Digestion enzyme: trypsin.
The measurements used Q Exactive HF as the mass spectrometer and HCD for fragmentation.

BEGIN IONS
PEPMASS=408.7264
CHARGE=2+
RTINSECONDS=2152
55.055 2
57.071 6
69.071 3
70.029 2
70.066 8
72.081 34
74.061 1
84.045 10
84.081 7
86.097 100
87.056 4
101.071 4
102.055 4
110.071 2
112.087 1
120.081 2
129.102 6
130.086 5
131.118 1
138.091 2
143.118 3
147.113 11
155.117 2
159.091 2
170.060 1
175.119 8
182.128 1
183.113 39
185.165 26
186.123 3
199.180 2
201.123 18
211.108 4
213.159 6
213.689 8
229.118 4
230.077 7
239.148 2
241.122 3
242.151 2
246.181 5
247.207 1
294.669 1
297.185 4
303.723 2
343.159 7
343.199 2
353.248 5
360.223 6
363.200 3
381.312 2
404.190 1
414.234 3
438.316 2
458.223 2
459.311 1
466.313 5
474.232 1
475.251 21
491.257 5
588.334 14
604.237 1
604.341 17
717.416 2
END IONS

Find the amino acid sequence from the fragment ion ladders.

Precursor m/z = 408.7264, charge = 2+, neutral mass = 815.438 Da.

With water plus a proton (19.018) as the starting point, the y ladder from the C-terminus reads:
y1 147.113: +128.095 = K
y2 246.181: +99.068 = V
y3 360.223: +114.042 = N
y4 475.251: +115.028 = D
y5 588.334: +113.083 = L/I
The gap from the last y ion to the whole peptide (MH+) is 228.11, which corresponds to a gap consistent with D + L/I, or E + V, or M + P

So far the sequence reads [228.11]LDNVK, with masses in place of the unread parts. L stands for leucine or isoleucine, which have the same mass.

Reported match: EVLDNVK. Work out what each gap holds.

Gap 228.11 -> EV (228.111)
Whole peptide: calculated 815.439 Da, measured 815.438.

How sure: 0.99
What each peak is: y1 at 147.11 | y2 at 246.18 | y3 at 360.22 | y4 at 475.25 | y5 at 588.33 | y5^2 at 294.67 | b2 at 229.12 | y1-H2O at 129.10 | y1-NH3 at 130.09 | y3-NH3 at 343.20 | y4-NH3 at 458.22 | b2-H2O at 211.11 | a1 at 102.06 | a2 at 201.12 | int. VL-CO at 185.17 | int. VL at 213.16 | int. DN at 230.08 | int. LDN at 343.16 | Imm-V at 72.08 | Imm-E-H2O at 84.05 | Imm-K-NH3 at 84.08 | Imm-L/I at 86.10 | Imm-N at 87.06